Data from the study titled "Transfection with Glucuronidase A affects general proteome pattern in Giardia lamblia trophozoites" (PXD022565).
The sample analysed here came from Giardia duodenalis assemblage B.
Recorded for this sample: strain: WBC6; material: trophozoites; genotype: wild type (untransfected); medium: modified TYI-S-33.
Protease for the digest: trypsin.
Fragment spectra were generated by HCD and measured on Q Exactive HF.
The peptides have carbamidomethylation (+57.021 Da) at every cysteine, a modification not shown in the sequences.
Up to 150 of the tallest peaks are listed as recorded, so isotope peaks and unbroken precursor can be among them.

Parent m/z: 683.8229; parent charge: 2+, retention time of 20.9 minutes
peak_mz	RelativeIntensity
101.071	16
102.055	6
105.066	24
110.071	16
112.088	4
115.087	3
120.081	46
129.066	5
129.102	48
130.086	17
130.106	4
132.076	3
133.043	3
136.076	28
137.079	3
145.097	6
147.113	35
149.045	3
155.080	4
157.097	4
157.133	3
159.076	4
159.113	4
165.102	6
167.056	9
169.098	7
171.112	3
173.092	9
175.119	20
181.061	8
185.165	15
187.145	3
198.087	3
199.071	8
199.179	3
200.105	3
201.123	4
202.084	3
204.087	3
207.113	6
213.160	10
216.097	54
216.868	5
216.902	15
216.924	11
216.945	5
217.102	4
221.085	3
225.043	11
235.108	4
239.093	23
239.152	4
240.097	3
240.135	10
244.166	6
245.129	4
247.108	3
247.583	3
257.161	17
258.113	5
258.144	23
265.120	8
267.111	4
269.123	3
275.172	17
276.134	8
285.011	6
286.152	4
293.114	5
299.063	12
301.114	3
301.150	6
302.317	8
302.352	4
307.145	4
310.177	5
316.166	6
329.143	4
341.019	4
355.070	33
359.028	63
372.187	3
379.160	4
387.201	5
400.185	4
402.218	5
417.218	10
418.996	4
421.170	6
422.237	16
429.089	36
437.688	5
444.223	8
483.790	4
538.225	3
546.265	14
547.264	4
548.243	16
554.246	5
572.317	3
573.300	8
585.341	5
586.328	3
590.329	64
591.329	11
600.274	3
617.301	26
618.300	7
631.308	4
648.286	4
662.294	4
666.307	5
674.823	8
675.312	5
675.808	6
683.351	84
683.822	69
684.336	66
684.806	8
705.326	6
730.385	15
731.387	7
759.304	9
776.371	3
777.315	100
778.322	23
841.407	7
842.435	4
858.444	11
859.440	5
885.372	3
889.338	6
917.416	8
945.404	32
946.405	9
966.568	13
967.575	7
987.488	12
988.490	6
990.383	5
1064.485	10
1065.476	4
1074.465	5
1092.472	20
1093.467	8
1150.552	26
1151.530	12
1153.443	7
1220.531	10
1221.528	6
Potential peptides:
  ERFDNDPAFQK (confidence 0.99)
Share of listed intensity explained: 40% | Backbone bonds with an ion: 8 of 10 | Residues the ladder does not order: E1-R2, F3-D4
Peak labels: 101.071 immonium Q, 102.055 a1, 112.088 immonium R-17, 120.081 immonium F, 129.102 y1-18, 130.086 y1-17, 130.106 y1-18 13C, 147.113 y1, 257.161 y2-18, 258.144 y2-17, 269.123 b2-17, 275.172 y2, 286.152 b2, 316.166 PAF internal, 422.237 y3, 437.688 b7(2+), 444.223 PAFQ internal, 538.225 b9-17(2+), 548.243 b4, 573.300 y5-17, 590.329 y5, 591.329 y5 13C, 662.294 b5, 674.823 p-18(2+), 675.312 p-17(2+), 675.808 p-17(2+) 13C, 683.822 p(2+), 759.304 b6-18, 777.315 b6, 778.322 b6 13C, 917.416 a8, 945.404 b8, 946.405 b8 13C, 1064.485 a9, 1074.465 b9-18, 1092.472 b9, 1093.467 b9 13C, 1220.531 b10, 1221.528 b10 13C